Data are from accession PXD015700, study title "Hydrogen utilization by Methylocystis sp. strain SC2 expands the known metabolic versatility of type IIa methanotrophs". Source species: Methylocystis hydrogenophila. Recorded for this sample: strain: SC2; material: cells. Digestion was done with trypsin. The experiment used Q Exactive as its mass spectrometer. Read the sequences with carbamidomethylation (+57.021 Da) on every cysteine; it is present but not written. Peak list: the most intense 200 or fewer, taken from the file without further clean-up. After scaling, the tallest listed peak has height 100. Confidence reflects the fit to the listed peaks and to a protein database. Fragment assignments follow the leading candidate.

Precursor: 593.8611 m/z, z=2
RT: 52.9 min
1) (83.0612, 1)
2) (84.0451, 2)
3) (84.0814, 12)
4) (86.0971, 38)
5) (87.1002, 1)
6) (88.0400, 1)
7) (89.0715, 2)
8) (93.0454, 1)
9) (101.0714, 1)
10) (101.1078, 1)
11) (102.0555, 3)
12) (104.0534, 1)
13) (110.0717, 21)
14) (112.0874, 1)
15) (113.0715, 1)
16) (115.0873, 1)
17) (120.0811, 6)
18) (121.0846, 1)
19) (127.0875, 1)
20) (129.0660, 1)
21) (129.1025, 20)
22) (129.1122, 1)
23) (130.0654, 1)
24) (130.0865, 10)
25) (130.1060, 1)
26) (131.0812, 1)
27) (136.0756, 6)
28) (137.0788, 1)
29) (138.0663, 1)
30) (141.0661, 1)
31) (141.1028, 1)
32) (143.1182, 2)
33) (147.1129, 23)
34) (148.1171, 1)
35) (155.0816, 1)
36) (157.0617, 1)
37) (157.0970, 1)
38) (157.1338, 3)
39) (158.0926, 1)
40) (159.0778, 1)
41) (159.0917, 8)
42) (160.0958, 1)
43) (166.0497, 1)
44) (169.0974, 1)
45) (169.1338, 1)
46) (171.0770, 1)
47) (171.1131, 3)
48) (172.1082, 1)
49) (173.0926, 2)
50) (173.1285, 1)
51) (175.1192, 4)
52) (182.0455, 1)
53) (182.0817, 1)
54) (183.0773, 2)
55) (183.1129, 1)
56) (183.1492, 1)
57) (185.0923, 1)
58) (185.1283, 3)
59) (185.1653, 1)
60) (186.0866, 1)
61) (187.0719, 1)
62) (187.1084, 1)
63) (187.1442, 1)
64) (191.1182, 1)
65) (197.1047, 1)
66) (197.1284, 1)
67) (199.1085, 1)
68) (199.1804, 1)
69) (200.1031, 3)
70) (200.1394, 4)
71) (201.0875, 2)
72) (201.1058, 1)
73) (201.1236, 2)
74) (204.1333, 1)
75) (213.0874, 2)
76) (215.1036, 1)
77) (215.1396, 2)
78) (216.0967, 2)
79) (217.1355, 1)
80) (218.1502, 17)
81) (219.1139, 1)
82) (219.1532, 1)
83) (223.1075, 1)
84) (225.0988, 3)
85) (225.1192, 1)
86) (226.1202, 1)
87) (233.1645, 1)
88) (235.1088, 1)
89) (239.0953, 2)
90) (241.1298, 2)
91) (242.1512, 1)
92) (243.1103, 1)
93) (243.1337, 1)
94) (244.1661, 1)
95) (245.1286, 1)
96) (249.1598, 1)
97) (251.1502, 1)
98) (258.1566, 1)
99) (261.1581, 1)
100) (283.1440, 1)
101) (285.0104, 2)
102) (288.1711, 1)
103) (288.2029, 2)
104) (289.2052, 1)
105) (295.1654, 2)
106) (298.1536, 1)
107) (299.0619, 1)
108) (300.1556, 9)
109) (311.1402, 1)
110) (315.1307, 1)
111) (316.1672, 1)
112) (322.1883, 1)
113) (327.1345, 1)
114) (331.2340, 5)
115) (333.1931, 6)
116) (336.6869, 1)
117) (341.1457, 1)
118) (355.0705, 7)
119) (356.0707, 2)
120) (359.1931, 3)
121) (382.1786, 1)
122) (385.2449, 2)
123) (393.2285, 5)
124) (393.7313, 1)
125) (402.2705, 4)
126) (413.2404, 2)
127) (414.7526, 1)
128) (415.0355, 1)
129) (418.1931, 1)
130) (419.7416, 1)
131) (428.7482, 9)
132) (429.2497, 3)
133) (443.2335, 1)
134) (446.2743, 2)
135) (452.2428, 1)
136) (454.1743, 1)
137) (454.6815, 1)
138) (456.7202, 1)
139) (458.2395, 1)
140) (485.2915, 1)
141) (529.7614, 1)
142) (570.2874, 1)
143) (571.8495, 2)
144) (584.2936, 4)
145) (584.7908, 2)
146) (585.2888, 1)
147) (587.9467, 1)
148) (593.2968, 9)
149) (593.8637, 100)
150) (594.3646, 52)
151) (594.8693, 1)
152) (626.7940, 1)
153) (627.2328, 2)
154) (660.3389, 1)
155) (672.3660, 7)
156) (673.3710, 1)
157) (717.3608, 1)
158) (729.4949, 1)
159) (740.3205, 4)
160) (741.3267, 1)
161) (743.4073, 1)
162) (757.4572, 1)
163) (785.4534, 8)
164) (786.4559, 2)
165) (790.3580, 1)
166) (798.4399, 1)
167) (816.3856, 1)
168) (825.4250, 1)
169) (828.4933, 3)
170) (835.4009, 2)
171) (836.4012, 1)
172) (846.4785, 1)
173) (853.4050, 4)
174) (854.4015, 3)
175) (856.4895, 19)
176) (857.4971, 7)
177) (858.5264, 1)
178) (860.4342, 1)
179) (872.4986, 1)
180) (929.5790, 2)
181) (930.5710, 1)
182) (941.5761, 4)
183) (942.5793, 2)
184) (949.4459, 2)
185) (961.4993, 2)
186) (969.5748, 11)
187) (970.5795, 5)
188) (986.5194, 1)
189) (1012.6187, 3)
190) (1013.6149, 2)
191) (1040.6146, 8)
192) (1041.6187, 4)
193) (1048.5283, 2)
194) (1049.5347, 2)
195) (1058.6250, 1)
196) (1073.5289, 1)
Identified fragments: 84.0451 (immonium E-H2O) | 84.0814 (immonium K-NH3) | 86.0971 (immonium L/I) | 87.1002 (immonium L/I 13C) | 101.1078 (immonium K) | 102.0555 (immonium E) | 112.0874 (immonium R-NH3) | 129.1025 (y1-H2O+) | 129.1122 (immonium R) | 130.0865 (y1-NH3+) | 147.1129 (y1+) | 148.1171 (y1+ 13C) | 157.1338 (internal IA-CO) | 173.0926 (internal AE-CO) | 183.0773 (internal AE-H2O) | 185.1283 (internal IA) | 187.1442 (internal TL-CO) | 197.1284 (internal TL-H2O) | 200.1394 (y2-H2O+) | 201.0875 (internal AE) | 201.1236 (y2-NH3+) | 215.1396 (internal TL) | 218.1502 (y2+) | 219.1532 (y2+ 13C) | 241.1298 (b2-NH3+) | 258.1566 (b2+) | 331.2340 (y3+) | 336.6869 (b6++) | 385.2449 (y4-NH3+) | 393.2285 (b7++) | 393.7313 (b7++ 13C) | 402.2705 (y4+) | 419.7416 (b8-H2O++) | 428.7482 (b8++) | 429.2497 (b8++ 13C) | 458.2395 (b4+) | 485.2915 (b9++) | 593.8637 (precursor++) | 594.3646 (precursor++ 13C) | 594.8693 (precursor++ 13C2) | 672.3660 (b6+) | 673.3710 (b6+ 13C) | 729.4949 (y7+) | 757.4572 (a7+) | 785.4534 (b7+) | 786.4559 (b7+ 13C) | 828.4933 (a8+) | 856.4895 (b8+) | 857.4971 (b8+ 13C) | 858.5264 (y8+) | 929.5790 (y9+) | 941.5761 (a9+) | 942.5793 (a9+ 13C) | 969.5748 (b9+) | 970.5795 (b9+ 13C) | 1012.6187 (a10+) | 1013.6149 (a10+ 13C) | 1040.6146 (b10+) | 1041.6187 (b10+ 13C)
Assignment: TRAETLIALAK [very strong, 99%]
Chemical formula: C52H95N15O16
Monoisotopic mass: 1185.7081 Da
Intensity explained: 67%
Backbone bonds with an ion: 8 of 10
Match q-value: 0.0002
Measured neutral mass: 1185.708 Da
Order taken from the database: T1-R2, T5-L6